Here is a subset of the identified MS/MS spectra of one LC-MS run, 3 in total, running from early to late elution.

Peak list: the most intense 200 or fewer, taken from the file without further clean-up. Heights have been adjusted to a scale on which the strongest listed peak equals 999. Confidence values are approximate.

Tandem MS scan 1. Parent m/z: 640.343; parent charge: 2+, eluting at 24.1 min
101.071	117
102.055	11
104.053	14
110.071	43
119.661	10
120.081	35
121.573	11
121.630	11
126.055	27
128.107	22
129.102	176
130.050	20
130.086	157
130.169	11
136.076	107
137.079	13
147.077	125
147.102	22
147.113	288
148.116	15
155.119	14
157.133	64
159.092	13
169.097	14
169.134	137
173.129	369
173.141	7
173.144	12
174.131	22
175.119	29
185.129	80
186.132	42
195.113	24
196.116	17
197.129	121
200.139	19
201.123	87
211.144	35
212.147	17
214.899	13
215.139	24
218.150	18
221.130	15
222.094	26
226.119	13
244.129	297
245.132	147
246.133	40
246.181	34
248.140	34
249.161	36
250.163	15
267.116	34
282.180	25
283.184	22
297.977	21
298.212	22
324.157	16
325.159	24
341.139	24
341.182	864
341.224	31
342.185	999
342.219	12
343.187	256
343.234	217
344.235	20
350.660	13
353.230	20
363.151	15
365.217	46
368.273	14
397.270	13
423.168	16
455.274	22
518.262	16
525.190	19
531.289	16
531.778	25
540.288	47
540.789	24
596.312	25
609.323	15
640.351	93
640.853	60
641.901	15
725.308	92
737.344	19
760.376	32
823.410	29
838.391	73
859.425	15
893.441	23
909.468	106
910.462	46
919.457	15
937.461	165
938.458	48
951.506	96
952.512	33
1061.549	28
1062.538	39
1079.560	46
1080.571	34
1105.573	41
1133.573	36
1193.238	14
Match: TVQGTTDIVPVK plus a sodium ion in place of a proton (+21.982 Da), site not determined
Posterior probability: 90%
Other contenders: nothing close
Taxon: Salmo salar
Explained peaks: 101.071 [Q immonium], 129.102 [y1-H2O], 130.086 [y1-NH3], 147.113 [y1], 148.116 [y1 13C], 173.129 [a2], 174.131 [a2 13C], 201.123 [b2], 246.181 [y2], 343.234 [y3], 344.235 [y3 13C], 531.778 [y10-NH3^2], 540.288 [y10^2], 540.789 [y10^2 13C], 640.351 [p^2], 640.853 [p^2 13C], 725.308 [b7], 838.391 [b8], 909.468 [a9], 919.457 [b9-H2O], 937.461 [b9], 938.458 [b9 13C], 951.506 [y9], 952.512 [y9 13C], 1062.538 [y10-NH3], 1079.560 [y10], 1080.571 [y10 13C], 1133.573 [b11]

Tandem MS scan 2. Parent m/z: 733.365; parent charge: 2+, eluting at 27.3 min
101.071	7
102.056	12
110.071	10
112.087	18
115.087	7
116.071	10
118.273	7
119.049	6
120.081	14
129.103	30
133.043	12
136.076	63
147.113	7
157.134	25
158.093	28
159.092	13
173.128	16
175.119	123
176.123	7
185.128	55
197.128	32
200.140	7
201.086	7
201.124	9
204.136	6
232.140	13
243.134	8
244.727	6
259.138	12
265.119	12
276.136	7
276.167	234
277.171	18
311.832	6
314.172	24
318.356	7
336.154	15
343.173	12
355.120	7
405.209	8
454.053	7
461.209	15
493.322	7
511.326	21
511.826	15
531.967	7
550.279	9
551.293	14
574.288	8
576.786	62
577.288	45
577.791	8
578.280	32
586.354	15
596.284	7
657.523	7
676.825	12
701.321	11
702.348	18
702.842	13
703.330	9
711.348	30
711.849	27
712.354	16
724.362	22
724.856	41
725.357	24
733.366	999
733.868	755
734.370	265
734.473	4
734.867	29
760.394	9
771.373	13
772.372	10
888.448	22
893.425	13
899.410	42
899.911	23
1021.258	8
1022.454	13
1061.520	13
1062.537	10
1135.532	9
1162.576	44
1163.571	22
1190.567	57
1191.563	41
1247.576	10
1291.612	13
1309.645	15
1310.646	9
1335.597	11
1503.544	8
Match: IAELENQLQETR with a sodium ion in place of a proton (+21.982 Da) (unlocalised)
Posterior probability: 90%
Other contenders: nothing close
Taxon: Salmo salar
Explained peaks: 101.071 [Q immonium], 102.056 [E immonium], 112.087 [R-NH3 immonium], 157.134 [a2], 158.093 [y1-NH3], 175.119 [y1], 176.123 [y1 13C], 185.128 [b2], 201.086 [int AE], 243.134 [int EL], 259.138 [y2-NH3], 276.167 [y2], 277.171 [y2 13C], 314.172 [b3], 405.209 [y3], 576.786 [y9^2], 577.288 [y9^2 13C], 577.791 [y9^2 13C2], 578.280 [b5], 676.825 [y11^2], 724.362 [p-H2O^2], 724.856 [p-NH3^2], 725.357 [p-NH3^2 13C], 733.366 [p^2], 733.868 [p^2 13C], 734.370 [p^2 13C2], 734.867 [p^2 13C3], 888.448 [y7], 1022.454 [y8-NH3], 1061.520 [b9], 1135.532 [y9-NH3], 1162.576 [a10], 1163.571 [a10 13C], 1190.567 [b10], 1191.563 [b10 13C], 1291.612 [b11]

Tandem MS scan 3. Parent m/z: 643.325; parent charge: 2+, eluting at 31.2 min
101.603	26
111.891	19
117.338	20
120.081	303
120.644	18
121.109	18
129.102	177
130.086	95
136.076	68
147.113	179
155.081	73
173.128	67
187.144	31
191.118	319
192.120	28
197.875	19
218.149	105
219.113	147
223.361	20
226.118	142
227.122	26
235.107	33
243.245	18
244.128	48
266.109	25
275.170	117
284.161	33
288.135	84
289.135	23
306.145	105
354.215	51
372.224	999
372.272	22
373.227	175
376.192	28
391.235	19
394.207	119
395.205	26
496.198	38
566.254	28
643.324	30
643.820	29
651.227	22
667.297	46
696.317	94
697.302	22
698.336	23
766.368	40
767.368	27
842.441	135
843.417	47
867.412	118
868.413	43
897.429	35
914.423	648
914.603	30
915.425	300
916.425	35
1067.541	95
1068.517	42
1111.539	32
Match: AFSLTVTGDPGAK plus a sodium ion in place of a proton (+21.982 Da), site not determined
Posterior probability: 90%
Other contenders: nothing close
Explained peaks: 120.081 [F immonium], 129.102 [y1-H2O], 130.086 [y1-NH3], 147.113 [y1], 155.081 [int PG], 191.118 [a2], 192.120 [a2 13C], 218.149 [y2], 219.113 [b2], 226.118 [int PGA], 227.122 [int PGA 13C], 235.107 [int FS], 275.170 [y3], 288.135 [b3-H2O], 289.135 [b3-H2O 13C], 306.145 [b3], 354.215 [y4-H2O], 372.224 [y4], 373.227 [y4 13C], 566.254 [y6], 643.324 [p^2], 643.820 [p^2 13C], 667.297 [y7], 766.368 [y8], 767.368 [y8 13C], 867.412 [y9], 868.413 [y9 13C], 914.423 [b9], 915.425 [b9 13C], 916.425 [b9 13C2], 1067.541 [y11]

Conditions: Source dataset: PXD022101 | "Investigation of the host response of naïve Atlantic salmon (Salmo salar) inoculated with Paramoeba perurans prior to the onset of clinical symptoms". Material from Salmo salar was analysed. Naive Atlantic salmon were challenged with the amoeba Paramoeba perurans, the cause of amoebic gill disease, and gill and serum were sampled from unchallenged controls and at 2, 3, 4, 7, 9, 11 and 14 days post-inoculation (four fish per timepoint). Label-free proteomics compared each timepoint with naive controls to characterise the early host immune response. This deposit holds serum runs only. Conditions of this sample: material: blood serum. Peptides were generated by digestion with trypsin. The mass spectrometer used was Q Exactive, with HCD as the fragmentation method.